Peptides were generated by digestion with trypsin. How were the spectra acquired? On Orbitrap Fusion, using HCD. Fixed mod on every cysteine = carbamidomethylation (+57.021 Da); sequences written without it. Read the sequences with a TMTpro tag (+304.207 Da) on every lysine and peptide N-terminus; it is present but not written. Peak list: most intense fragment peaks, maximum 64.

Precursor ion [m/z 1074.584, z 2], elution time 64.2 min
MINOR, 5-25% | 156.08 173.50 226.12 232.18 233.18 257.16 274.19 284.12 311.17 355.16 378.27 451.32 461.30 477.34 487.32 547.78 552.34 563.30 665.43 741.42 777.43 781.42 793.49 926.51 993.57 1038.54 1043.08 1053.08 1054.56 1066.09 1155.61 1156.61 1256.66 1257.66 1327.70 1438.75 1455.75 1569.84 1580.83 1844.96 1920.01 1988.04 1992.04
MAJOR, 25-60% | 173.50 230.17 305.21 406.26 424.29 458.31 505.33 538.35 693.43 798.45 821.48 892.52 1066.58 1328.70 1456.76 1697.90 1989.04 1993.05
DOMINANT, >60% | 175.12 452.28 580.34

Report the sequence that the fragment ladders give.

The neutral mass of the precursor (m/z 1074.584, 2+) is 2147.153 Da.

The y ladder begins at 19.018 (water plus a proton) and is read from the C-terminus:
y1 175.12: +156.10 = R
y2 274.19: +99.07 = V
y4 458.31: +184.12 = a gap that could be A + L/I
y? 741.42: +283.11 = an unassigned stretch
y? 798.45: +57.03 = G
y? 926.51: +128.06 = Q
y? 1054.56: +128.05 = Q
y? 1155.61: +101.05 = T
y? 1256.66: +101.05 = T
y? 1327.70: +71.04 = A
y? 1455.75: +128.05 = Q
Intact peptide (MH+) less the final y ion: 692.41 = an unassigned stretch

b series, N-terminal end first, starting from the mass of a proton (1.007):
b1 452.28: +451.27 = F with the terminal +304.21
b2 580.34: +128.06 = Q
b3 693.43: +113.09 = L/I
b4 821.48: +128.05 = Q
b5 892.52: +71.04 = A
b6 993.57: +101.05 = T

Combined: FQLQATTQQG[283.11 Da][184.12 Da]VR. These steps give only the mass of each gap. L is written for L/I.

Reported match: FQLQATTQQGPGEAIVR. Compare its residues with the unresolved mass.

PGE accounts for the 283.11 gap (calc. 283.117).
AI accounts for the 184.12 gap (calc. 184.121).
The peptide's calculated mass is 2147.166 Da.

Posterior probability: 99%
Identified fragments: 175.12 (y1+); 257.16 (y2-NH3+); 274.19 (y2+); 284.12 (internal PGE); 305.21 (whole tag); 355.16 (internal PGEA); 424.29 (a1+); 452.28 (b1+); 458.31 (y4+); 552.34 (a2+); 580.34 (b2+); 665.43 (a3+); 693.43 (b3+); 741.42 (y7+); 781.42 (y8-NH3+); 793.49 (a4+); 798.45 (y8+); 821.48 (b4+); 892.52 (b5+); 926.51 (y9+); 993.57 (b6+); 1054.56 (y10+); 1155.61 (y11+); 1156.61 (y11+ iso1); 1256.66 (y12+); 1257.66 (y12+ iso1); 1327.70 (y13+); 1455.75 (y14+)